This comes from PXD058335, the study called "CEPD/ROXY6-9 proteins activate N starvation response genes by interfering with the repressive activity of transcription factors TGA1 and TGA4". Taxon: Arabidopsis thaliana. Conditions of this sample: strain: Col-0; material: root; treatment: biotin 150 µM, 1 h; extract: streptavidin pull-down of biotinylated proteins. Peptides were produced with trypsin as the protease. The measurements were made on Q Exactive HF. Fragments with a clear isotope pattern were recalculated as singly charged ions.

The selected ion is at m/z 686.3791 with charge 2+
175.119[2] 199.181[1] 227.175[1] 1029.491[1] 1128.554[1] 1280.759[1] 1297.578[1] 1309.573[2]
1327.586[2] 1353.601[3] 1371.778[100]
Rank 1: ILVANRGEIAC(+57.02)R 60%; something else 40%
Identified fragments:
- 175.119: y1+
- 227.175: b2+
- 1029.491: y9-NH3+
- 1128.554: y10-NH3+
- 199.181: a2+